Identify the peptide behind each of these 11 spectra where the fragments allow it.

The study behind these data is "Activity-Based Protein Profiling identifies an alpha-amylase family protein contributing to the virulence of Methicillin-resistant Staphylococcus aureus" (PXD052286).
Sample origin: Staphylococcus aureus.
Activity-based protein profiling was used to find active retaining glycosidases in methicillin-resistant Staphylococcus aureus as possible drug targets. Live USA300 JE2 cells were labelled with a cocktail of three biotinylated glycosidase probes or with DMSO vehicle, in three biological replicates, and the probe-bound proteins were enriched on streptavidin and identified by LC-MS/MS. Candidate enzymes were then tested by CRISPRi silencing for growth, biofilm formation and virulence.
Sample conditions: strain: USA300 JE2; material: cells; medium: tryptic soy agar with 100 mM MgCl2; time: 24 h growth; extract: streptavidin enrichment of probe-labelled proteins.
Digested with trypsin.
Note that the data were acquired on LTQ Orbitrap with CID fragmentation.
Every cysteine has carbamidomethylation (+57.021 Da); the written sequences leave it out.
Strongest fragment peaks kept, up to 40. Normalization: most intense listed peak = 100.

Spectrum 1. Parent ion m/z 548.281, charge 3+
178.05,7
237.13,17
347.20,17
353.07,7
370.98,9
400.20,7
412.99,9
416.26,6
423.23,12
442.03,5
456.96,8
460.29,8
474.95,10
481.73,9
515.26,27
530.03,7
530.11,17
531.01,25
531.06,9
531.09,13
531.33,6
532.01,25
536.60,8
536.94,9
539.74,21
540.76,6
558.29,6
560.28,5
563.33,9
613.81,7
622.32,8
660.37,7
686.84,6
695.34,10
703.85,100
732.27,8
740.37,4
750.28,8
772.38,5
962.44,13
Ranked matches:
#1 VHYQMGLNHFVAAR (fairly high)
Chemical formula: C74H111N23O18S
Residues the ladder does not order: M5-H9, V11-R14
Peak labels:
y4 416.26
y5 563.33
y10++ 558.29
y11++ 622.32
y12++ 703.85
y13++ 772.38
y13+++ 515.26
b2 237.13
b3 400.20
b9++ 540.76
y11-NH3++ 613.81
y12-NH3++ 695.34

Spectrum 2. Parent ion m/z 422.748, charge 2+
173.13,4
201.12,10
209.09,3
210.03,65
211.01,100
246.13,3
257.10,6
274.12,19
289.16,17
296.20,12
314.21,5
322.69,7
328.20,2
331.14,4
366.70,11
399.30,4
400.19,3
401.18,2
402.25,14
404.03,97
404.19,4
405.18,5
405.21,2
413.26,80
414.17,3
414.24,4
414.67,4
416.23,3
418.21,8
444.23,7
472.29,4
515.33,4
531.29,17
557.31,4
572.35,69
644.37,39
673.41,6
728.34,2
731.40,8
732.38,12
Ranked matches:
#1 LSEIINR (high)
Chemical formula: C36H65N11O12
Residues the ladder does not order: N6-R7
Peak labels:
y2 289.16
y3 402.25
y4 515.33
y5 644.37
y5++ 322.69
y6 731.40
b2 201.12
a2 173.13
p-NH3++ 414.24

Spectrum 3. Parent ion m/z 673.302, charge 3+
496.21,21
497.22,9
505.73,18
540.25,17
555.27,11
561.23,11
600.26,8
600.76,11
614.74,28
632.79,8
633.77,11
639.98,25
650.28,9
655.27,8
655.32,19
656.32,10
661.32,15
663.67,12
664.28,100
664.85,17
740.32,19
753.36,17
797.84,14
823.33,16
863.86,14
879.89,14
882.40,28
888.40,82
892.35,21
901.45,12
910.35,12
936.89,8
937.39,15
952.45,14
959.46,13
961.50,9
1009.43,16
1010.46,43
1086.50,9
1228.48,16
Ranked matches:
#1 NEPGYDFSVQENVNMFK (fairly high)
Chemical formula: C89H128N22O30S
Residues the ladder does not order: N1-Y5, D6-F7, Q10-K17
Peak labels:
b5 561.23
b7 823.33
b8 910.35
b9 1009.43
b8-H2O 892.35

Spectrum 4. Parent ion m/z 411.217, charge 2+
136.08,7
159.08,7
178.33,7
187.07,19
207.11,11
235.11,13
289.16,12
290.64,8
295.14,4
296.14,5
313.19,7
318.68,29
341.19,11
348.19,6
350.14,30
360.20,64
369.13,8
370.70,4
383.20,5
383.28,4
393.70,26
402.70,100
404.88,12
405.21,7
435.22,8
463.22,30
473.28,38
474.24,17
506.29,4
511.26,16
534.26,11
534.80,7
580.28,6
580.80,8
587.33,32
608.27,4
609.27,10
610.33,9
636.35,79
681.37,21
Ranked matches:
#1 AYLNANR (fairly high)
Chemical formula: C35H56N12O11
Residues the ladder does not order: A1-Y2, N6-R7
Peak labels:
y2 289.16
y3 360.20
y4 474.24
y5 587.33
b2 235.11
b3 348.19
a2 207.11
p-NH3++ 402.70
Y immonium 136.08

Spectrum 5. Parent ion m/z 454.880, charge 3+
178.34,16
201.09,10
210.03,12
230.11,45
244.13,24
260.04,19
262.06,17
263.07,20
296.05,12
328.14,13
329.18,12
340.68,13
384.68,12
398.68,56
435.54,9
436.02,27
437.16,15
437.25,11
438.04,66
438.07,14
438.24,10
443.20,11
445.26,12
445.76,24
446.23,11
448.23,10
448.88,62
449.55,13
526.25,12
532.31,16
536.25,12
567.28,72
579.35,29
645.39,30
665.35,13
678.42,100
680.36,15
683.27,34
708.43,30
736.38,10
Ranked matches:
#1 KM[Oxidation]DEYLSDFAK (low)
Peak labels:
y5 567.28
y6 680.36
y6++ 340.68
b5 683.27
b6++ 398.68
p-H2O+++ 448.88

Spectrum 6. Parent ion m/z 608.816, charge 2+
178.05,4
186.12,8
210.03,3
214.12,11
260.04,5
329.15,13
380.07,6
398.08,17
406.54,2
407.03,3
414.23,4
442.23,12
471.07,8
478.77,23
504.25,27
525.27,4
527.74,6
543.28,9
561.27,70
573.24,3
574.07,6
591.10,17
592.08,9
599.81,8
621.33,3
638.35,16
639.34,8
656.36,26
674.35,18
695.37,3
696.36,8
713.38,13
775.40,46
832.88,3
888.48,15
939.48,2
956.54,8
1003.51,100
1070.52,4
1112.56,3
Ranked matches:
#1 NVDITLGPEMK (high)
Chemical formula: C52H89N13O18S
Residues the ladder does not order: N1-V2, P8-E9
Peak labels:
y4 504.25
y5 561.27
y6 674.35
y7 775.40
y8 888.48
y9 1003.51
b2 214.12
b3 329.15
b4 442.23
b5 543.28
b6 656.36
b7 713.38
b9 939.48
b10 1070.52
b5-H2O 525.27
b6-H2O 638.35
b6-NH3 639.34
b7-H2O 695.37
b7-NH3 696.36
a2 186.12
a4 414.23
p-H2O++ 599.81

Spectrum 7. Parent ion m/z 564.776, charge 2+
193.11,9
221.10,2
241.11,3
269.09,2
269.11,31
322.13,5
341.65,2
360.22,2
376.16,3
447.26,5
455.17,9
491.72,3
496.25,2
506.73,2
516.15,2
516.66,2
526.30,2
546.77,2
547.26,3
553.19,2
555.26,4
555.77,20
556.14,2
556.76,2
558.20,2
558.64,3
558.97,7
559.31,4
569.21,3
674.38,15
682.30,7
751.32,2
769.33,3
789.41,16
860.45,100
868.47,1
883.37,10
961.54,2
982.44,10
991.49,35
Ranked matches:
#1 HMADNISNVK (high)
Chemical formula: C46H77N15O16S
Residues the ladder does not order: none
Peak labels:
y3 360.22
y4 447.26
y6 674.38
y7 789.41
y8 860.45
y9 991.49
y9++ 496.25
b2 269.11
b4 455.17
b5 569.21
b6 682.30
b6++ 341.65
b7 769.33
b8 883.37
b9 982.44
b9++ 491.72
b3-H2O 322.13
b7-H2O 751.32
b7-H2O++ 376.16
a2 241.11
p-H2O++ 555.77

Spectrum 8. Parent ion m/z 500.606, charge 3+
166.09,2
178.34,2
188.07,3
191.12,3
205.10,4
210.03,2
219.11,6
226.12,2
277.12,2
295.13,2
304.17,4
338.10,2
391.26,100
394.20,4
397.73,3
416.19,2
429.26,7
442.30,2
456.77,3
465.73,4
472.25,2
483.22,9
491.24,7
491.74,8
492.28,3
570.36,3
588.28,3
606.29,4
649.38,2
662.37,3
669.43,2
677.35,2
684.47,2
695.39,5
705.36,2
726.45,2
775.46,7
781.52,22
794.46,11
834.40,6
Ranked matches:
#1 QCSIVWGVQPVVK (fairly high)
Chemical formula: C68H110N18O18S
Residues the ladder does not order: Q1-V5, P10-K13
Peak labels:
y4 442.30
y5 570.36
y6 669.43
y7 726.45
y8++ 456.77
b5 588.28

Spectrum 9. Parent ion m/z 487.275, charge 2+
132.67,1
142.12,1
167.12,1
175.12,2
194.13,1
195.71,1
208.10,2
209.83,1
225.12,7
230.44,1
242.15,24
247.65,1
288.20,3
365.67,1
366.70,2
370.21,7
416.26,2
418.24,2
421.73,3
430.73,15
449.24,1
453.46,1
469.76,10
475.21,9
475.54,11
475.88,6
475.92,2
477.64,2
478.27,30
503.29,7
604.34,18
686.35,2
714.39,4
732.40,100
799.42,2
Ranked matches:
#1 IQQTSQLR (high)
Chemical formula: C40H72N14O14
Residues the ladder does not order: none
Peak labels:
y1 175.12
y2 288.20
y3 416.26
y4 503.29
y5 604.34
y6 732.40
y6++ 366.70
y7++ 430.73
b2 242.15
b3 370.21
b6 686.35
y6-H2O 714.39
y7-H2O++ 421.73
b2-NH3 225.12
p-H2O++ 478.27

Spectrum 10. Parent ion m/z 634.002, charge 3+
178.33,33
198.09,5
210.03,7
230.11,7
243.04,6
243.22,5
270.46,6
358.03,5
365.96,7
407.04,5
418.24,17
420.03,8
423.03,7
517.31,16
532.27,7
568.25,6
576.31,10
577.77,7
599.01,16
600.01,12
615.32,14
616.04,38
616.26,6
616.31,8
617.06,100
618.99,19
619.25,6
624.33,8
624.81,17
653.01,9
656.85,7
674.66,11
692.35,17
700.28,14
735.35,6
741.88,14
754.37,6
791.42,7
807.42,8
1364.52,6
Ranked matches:
#1 LNLEHTYVDGQLVVSGR (low)
Peak labels:
y4 418.24
y5 517.31
b12++ 692.35
b13++ 741.88
b14++ 791.42

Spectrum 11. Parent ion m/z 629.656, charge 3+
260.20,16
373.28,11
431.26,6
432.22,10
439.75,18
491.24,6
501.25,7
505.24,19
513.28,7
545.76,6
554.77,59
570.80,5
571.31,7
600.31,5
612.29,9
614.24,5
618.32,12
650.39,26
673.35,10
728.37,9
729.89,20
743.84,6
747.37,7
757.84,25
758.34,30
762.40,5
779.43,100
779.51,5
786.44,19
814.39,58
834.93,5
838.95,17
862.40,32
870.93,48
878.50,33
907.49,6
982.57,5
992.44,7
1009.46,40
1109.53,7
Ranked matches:
#1 FANVSVEDFVENYIIK (high)
Chemical formula: C88H131N19O27
Residues the ladder does not order: F1-A2, N3-V4, S5-V6, N12-Y13, I15-K16
Peak labels:
y2 260.20
y3 373.28
y5 650.39
y6 779.43
y7 878.50
y7++ 439.75
y8++ 513.28
y9++ 570.80
y12++ 728.37
y14++ 834.93
b4 432.22
b6 618.32
b7 747.37
b8 862.40
b9 1009.46
y6-NH3 762.40
b5-H2O 501.25
b6-H2O 600.31
b9-NH3 992.44
y9++ isotope 571.31